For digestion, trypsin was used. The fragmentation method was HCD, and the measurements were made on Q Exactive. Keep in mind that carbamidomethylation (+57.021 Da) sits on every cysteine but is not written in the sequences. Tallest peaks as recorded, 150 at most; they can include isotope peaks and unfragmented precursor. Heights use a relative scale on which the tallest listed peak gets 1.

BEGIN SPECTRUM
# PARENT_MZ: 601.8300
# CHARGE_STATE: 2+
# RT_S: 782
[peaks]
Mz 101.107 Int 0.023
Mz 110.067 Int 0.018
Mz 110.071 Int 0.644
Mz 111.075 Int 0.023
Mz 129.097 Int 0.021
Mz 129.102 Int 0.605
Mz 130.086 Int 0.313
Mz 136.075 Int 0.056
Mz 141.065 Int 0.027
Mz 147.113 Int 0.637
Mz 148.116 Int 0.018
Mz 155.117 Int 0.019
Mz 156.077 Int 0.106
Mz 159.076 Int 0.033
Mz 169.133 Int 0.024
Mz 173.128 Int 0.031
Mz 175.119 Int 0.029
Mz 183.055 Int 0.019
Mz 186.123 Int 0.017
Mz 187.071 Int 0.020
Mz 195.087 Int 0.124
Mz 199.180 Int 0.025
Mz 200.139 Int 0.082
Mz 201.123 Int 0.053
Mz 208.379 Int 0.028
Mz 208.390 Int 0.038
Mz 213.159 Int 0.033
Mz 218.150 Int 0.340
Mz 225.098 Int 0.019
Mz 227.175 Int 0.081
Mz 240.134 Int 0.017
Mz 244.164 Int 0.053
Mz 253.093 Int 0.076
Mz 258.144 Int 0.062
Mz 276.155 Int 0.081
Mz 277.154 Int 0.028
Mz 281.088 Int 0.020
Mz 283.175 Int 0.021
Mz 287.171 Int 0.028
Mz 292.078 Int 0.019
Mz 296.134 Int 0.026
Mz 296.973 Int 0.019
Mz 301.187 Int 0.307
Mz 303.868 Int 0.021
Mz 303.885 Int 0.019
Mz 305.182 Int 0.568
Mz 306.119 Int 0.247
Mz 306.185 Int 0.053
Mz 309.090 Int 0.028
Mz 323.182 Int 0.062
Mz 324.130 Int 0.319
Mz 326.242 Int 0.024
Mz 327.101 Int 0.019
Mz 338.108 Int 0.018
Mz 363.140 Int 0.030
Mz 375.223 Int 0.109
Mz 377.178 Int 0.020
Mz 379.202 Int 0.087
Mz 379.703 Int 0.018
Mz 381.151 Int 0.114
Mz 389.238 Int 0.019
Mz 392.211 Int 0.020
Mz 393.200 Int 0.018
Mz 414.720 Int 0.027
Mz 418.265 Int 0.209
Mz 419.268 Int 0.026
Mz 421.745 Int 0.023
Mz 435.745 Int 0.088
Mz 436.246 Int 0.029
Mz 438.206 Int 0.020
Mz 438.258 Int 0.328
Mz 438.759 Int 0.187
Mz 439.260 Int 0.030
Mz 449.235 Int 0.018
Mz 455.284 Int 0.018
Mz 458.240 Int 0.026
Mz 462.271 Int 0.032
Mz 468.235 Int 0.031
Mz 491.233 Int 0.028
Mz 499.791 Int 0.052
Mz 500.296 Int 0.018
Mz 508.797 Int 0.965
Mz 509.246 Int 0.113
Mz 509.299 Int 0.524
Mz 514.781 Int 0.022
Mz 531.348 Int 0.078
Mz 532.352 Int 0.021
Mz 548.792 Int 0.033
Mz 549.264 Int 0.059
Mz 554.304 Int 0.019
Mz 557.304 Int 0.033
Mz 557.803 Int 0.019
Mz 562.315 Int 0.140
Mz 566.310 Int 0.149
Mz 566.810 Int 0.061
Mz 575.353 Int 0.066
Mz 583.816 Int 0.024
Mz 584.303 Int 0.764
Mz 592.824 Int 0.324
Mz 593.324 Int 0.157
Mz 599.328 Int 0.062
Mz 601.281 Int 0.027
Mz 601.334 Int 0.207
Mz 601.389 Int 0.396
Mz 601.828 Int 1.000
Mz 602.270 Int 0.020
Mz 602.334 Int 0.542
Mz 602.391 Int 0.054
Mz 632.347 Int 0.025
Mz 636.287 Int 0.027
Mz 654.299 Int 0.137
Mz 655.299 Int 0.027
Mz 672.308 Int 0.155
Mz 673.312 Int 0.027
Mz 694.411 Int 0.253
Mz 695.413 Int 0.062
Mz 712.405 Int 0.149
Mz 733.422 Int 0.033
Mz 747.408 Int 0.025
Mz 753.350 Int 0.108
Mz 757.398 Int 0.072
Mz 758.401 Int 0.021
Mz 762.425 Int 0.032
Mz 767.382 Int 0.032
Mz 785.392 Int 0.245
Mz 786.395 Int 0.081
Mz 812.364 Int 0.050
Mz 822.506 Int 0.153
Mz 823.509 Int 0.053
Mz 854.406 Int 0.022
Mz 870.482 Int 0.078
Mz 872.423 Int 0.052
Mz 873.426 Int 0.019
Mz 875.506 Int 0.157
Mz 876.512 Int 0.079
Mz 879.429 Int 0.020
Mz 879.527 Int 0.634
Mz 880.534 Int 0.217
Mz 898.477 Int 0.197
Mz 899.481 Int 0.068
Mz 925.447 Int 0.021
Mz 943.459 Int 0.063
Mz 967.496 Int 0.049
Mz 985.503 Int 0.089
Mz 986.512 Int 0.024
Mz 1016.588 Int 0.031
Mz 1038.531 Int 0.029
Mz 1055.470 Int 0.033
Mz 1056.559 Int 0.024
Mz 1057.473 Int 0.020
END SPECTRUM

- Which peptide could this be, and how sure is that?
  ADHGKYIISAK (prob. 0.99)

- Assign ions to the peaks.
  p²⁺ 601.828; y9²⁺ 508.797; immonium H 110.071; y1 147.113; y8 879.527; y1-H2O 129.102; y3 305.182; p²⁺ isotope 602.334; y9²⁺ isotope 509.299; y2 218.150; p-H2O²⁺ 592.824; b3 324.130; y1-NH3 130.086; y6 694.411; b3-H2O 306.119; b7 785.392; y8 isotope 880.534; y4 418.265; b8 898.477; p-H2O²⁺ isotope 593.324; b6 672.308; y7 822.506; y10²⁺ 566.310; b6-H2O 654.299; internal HG 195.087; b4 381.151; b5 509.246; b9 985.503; y2-H2O 200.139; internal II 227.175; b7 isotope 786.395; y5 531.348; a8 870.482; internal DH 253.093; a7 757.398; b8 isotope 899.481; internal HGK 323.182; y6 isotope 695.413; y10²⁺ isotope 566.810; immonium Y 136.075; y3 isotope 306.185; y2-NH3 201.123; y7 isotope 823.509; y9-H2O²⁺ 499.791; b9-H2O 967.496; y10-H2O²⁺ 557.304; a2 159.076; internal GKYI 462.271; b7-H2O 767.382; y9 1016.588; b4-H2O 363.140; b10-H2O 1038.531; b5-H2O 491.233; y3-H2O 287.171; internal YI 277.154; b6-H2O isotope 655.299; b6 isotope 673.312; y4 isotope 419.268; a3 296.134; internal II-CO 199.180; b9 isotope 986.512; immonium K 101.107; immonium H isotope 111.075; a7 isotope 758.401; y5 isotope 532.352; b2 187.071; internal DHGK 438.206; y10-H2O²⁺ isotope 557.803; internal DH-CO 225.098; y9-H2O²⁺ isotope 500.296; y1 isotope 148.116; b7²⁺ 393.200; internal GK 186.123

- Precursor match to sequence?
  Calculated m/z: 601.8300; error: -0.1 ppm.

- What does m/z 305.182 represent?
  For m/z 305.182, the assignment is y3: the last 3 residues (SAK), charge 1+.